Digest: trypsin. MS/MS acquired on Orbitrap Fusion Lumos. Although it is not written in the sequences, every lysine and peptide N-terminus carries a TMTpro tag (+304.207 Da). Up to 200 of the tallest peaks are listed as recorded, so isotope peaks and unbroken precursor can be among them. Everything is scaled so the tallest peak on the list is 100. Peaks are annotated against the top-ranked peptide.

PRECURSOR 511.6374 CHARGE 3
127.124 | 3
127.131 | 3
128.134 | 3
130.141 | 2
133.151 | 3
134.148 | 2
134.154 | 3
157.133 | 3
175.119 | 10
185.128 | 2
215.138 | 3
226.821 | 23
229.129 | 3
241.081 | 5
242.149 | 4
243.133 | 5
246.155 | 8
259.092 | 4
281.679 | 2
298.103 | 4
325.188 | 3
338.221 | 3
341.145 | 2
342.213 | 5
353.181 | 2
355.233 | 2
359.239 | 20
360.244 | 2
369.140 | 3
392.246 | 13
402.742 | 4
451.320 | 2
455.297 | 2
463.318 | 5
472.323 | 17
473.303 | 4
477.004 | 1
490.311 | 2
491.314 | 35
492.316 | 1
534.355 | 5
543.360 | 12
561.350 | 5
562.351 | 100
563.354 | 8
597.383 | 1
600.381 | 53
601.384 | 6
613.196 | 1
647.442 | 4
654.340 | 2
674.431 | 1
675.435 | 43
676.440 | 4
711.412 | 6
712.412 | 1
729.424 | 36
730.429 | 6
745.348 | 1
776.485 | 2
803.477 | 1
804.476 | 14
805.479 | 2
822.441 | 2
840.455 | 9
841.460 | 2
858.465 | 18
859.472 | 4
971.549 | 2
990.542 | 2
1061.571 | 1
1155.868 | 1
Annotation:
- 127.12: tag reporter
- 127.13: tag reporter
- 128.13: tag reporter
- 130.14: tag reporter
- 133.15: tag reporter
- 134.15: tag reporter
- 134.15: tag reporter
- 157.13: internal-AL-28
- 175.12: y1
- 185.13: internal-AL
- 215.14: internal-LE-28
- 229.13: y2-17
- 241.08: internal-EE-18
- 242.15: internal-GAI
- 243.13: internal-LE
- 246.16: y2
- 259.09: internal-EE
- 342.21: y3-17
- 355.23: internal-GAIL
- 359.24: y3
- 360.24: y3 isotope
- 392.25: b1
- 455.30: y4-17
- 463.32: a2
- 472.32: y4
- 473.30: b2-18
- 491.31: b2
- 492.32: b2 isotope
- 534.36: a3
- 543.36: y5
- 562.35: b3
- 563.35: b3 isotope
- 600.38: y6
- 601.38: y6 isotope
- 647.44: a4
- 675.44: b4
- 676.44: b4 isotope
- 711.41: y7-18
- 712.41: y7-18 isotope
- 729.42: y7
- 730.43: y7 isotope
- 776.49: a5
- 804.48: b5
- 805.48: b5 isotope
- 840.46: y8-18
- 841.46: y8-18 isotope
- 858.47: y8
- 859.47: y8 isotope
- 971.55: y9
- 990.54: b7
- 1061.57: b8
Best hit: SVALEEGAILAR (near certain)
Monoisotopic mass: 1531.8894 Da
Error: +0.6 ppm